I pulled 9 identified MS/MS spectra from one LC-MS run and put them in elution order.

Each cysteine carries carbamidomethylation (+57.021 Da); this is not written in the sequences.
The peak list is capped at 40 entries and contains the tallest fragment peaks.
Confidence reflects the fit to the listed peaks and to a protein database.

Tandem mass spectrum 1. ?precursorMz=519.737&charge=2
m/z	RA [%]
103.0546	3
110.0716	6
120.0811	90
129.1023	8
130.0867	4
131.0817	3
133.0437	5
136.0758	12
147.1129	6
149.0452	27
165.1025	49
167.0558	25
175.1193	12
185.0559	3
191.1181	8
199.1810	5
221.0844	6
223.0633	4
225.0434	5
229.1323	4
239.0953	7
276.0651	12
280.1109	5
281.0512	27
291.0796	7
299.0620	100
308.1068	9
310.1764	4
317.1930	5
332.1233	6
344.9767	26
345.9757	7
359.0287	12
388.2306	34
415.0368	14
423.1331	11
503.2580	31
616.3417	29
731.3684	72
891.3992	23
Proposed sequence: FCDIDAAAR 99%
Peak annotations: F immonium (120.0811); C(cam) immonium (133.0437); y1 (175.1193); y2-NH3 (229.1323); internal CD (276.0651); a2 (280.1109); b2 (308.1068); y3 (317.1930); y4 (388.2306); b3 (423.1331); y5 (503.2580); y6 (616.3417); y7 (731.3684); y8 (891.3992)

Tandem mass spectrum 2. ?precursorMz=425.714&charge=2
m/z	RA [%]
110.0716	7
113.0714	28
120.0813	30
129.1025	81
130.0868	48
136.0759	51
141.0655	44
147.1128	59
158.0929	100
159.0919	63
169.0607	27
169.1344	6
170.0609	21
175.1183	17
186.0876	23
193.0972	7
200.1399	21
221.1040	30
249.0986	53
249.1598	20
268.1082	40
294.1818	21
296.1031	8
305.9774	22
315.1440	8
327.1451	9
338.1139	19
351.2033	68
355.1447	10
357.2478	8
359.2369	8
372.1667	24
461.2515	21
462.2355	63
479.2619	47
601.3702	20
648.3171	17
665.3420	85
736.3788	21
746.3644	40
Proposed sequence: NAWQGFK 99%
Peak annotations: F immonium (120.0813); y1-H2O (129.1025); y1-NH3 (130.0868); y1 (147.1128); a2 (158.0929); W immonium (159.0919); b2-NH3 (169.0607); b2 (186.0876); y2 (294.1818); internal WQ (315.1440); y3 (351.2033); b3-NH3 (355.1447); b3 (372.1667); y4-H2O (461.2515); y4-NH3 (462.2355); y4 (479.2619); y5-NH3 (648.3171); y5 (665.3420); y6 (736.3788)

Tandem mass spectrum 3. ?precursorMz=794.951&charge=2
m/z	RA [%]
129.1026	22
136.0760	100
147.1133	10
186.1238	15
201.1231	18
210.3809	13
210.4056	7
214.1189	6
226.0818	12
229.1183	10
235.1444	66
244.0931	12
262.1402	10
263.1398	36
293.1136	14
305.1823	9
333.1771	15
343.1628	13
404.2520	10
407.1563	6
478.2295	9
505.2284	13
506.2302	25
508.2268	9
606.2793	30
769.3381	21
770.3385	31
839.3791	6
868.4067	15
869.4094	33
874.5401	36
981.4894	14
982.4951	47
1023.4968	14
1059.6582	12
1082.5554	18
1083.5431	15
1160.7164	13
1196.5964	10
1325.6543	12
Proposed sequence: EVAETGKPILFVGTK 90%
Peak annotations: y1-H2O (129.1026); y1 (147.1133); a2 (201.1231); b2 (229.1183); y3 (305.1823); y4 (404.2520); y8 (874.5401); y10 (1059.6582); y11 (1160.7164)
Probably co-isolated: VYENVIVYTGDADK [z=2] - y2 (262.1402); b2 (263.1398); y3 (333.1771); y5 (505.2284); y7 (769.3381); y8 (868.4067); y9 (981.4894)

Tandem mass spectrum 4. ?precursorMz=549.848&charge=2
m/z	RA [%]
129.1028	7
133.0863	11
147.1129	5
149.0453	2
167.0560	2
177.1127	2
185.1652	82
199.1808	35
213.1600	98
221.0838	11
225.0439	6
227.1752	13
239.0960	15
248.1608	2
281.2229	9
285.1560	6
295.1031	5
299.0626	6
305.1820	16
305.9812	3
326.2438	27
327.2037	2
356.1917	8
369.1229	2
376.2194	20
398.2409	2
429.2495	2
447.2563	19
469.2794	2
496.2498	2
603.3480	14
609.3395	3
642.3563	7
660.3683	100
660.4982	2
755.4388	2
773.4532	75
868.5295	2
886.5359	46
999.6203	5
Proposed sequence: VLIIGGVAAGTK 99%
Peak annotations: y1-H2O (129.1028); y1 (147.1129); a2 (185.1652); internal LI-CO (199.1808); b2 (213.1600); internal LI (227.1752); y2 (248.1608); internal GGVA (285.1560); y3 (305.1820); b3 (326.2438); internal IGGV (327.2037); y4 (376.2194); y5-H2O (429.2495); y5 (447.2563); y7 (603.3480); y8-H2O (642.3563); y8 (660.3683); y9-H2O (755.4388); y9 (773.4532); y10-H2O (868.5295); y10 (886.5359); y11 (999.6203)

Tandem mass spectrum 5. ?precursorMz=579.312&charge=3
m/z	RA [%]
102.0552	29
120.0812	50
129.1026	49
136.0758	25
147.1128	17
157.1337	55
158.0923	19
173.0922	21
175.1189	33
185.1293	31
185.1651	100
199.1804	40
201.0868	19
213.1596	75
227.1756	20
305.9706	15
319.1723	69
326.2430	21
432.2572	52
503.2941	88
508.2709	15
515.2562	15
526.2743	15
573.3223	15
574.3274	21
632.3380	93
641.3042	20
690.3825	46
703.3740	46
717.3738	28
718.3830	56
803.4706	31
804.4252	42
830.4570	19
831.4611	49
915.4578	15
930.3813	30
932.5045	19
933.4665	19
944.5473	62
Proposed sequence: AIVKDYIETAEAIGSR 99%
Peak annotations: E immonium (102.0552); Y immonium (136.0758); a2 (157.1337); y1-NH3 (158.0923); internal TA (173.0922); y1 (175.1189); b2 (185.1293); internal IV-CO (185.1651); internal AE (201.0868); internal IV (213.1596); y3 (319.1723); y4 (432.2572); y5 (503.2941); b9-H2O²⁺ (508.2709); y6 (632.3380); b6 (690.3825); y7 (703.3740); b7 (803.4706); y8 (804.4252); y9-H2O (915.4578); b8 (932.5045); y9 (933.4665)

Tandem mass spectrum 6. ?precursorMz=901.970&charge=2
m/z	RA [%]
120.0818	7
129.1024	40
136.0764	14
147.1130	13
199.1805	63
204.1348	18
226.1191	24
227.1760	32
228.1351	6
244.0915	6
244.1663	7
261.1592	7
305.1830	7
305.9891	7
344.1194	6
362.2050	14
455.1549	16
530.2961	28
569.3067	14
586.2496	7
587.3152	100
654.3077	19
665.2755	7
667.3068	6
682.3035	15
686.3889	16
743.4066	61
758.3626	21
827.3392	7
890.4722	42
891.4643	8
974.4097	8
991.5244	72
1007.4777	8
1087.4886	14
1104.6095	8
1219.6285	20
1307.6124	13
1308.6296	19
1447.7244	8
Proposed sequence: LIENNDITFGVGPAGTGK 99%
Peak annotations: F immonium (120.0818); y1-H2O (129.1024); y1 (147.1130); a2 (199.1805); y2 (204.1348); internal GPA (226.1191); b2 (227.1760); internal EN (244.0915); y3 (305.1830); internal NND (344.1194); y4 (362.2050); y6 (530.2961); y7-H2O (569.3067); y7 (587.3152); b6-NH3 (682.3035); y8 (686.3889); y9 (743.4066); y10 (890.4722); y11 (991.5244); y12 (1104.6095); y13 (1219.6285); y15 (1447.7244)

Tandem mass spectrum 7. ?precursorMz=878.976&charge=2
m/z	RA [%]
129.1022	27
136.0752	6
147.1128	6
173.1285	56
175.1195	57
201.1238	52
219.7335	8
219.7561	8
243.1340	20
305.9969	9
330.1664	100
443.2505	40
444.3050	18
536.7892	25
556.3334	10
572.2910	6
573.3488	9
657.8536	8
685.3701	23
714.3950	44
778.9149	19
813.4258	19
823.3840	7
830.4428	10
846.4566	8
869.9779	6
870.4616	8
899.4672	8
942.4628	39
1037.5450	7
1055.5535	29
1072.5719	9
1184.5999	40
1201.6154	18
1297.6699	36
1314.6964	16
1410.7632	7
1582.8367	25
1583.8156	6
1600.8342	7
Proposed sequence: SLEILELEQEEIRR 99%
Peak annotations: a2 (173.1285); y1 (175.1195); b2 (201.1238); internal LE (243.1340); b3 (330.1664); b4 (443.2505); y3 (444.3050); y8²⁺ (536.7892); b5 (556.3334); y4 (573.3488); y10²⁺ (657.8536); b6 (685.3701); y11²⁺ (714.3950); y12²⁺ (778.9149); y6-NH3 (813.4258); y6 (830.4428); prec-H2O²⁺ (869.9779); prec-NH3²⁺ (870.4616); y7-NH3 (942.4628); b9-H2O (1037.5450); b9 (1055.5535); y8 (1072.5719); b10 (1184.5999); y9 (1201.6154); y10-NH3 (1297.6699); y10 (1314.6964); y11-NH3 (1410.7632); b13 (1582.8367)

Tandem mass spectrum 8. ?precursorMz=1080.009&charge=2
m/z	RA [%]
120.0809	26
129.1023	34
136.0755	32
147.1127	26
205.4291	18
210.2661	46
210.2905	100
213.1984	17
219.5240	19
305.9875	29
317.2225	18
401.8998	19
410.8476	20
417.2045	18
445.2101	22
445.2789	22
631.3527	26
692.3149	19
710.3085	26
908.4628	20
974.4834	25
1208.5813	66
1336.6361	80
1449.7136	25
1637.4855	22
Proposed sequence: YGIGDGFIGAGQDNYWQAVK 90%
Peak annotations: F immonium (120.0809); y1-H2O (129.1023); Y immonium (136.0755); y1 (147.1127); y3 (317.2225); y4 (445.2789); y5 (631.3527); b7-H2O (692.3149); b7 (710.3085); y7 (908.4628); y10 (1208.5813); y12 (1336.6361); y13 (1449.7136)

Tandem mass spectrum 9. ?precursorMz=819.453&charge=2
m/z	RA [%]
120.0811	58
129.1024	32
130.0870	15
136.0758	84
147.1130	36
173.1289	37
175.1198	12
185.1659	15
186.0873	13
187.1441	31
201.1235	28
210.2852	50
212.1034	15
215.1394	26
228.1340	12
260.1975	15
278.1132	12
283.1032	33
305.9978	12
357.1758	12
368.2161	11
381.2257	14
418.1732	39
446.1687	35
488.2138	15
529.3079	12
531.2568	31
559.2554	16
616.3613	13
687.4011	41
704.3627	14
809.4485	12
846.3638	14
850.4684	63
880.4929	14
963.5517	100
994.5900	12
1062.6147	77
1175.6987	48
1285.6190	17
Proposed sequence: ANGGYLVLYADQLLK 90%
Peak annotations: y1-H2O (129.1024); y1-NH3 (130.0870); Y immonium (136.0758); y1 (147.1130); b2 (186.0873); y2 (260.1975); internal GGY (278.1132); b4-NH3 (283.1032); internal DQL (357.1758); b5-NH3 (446.1687); b6-NH3 (559.2554); y5 (616.3613); y6 (687.4011); y7 (850.4684); y8 (963.5517); y9 (1062.6147); y10 (1175.6987)

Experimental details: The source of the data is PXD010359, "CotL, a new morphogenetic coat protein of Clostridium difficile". The material is from Clostridioides difficile 630. Experimental condition: strain: 630; material: spores; extract: total spore proteins, urea 8 M. Protease used: trypsin. Peptides were fragmented with HCD and the spectra were recorded on Q Exactive HF.